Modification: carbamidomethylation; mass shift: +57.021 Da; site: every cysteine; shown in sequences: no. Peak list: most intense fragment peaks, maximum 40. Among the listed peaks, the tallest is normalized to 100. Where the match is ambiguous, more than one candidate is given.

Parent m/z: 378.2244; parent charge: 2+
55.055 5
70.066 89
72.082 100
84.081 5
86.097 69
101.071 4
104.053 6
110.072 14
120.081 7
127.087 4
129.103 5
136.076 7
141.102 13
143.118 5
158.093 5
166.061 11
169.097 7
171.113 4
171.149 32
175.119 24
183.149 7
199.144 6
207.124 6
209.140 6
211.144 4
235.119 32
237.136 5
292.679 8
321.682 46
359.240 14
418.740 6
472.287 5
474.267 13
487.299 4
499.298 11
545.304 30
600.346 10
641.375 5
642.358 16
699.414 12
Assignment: LPADLAR
Confidence in the match: uncertain
Also possible: IPADIAR, uncertain
I/L variants: identical fragment masses.
Observed mass: 754.434 Da
Annotated peaks (top candidate): 70.066: imm. P, 86.097: imm. L/I, 141.102: PA-CO internal, 158.093: y1-NH3, 169.097: PA internal, 175.119: y1, 183.149: a2, 211.144: b2, 321.682: y6++, 359.240: y3, 474.267: y4, 545.304: y5, 642.358: y6

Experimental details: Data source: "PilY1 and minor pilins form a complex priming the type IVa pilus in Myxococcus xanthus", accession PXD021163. The sample originates from Myxococcus xanthus DK 1622. Conditions of this sample: strain: DK1622 derivative. Protease: trypsin. Analysis was carried out on Q Exactive.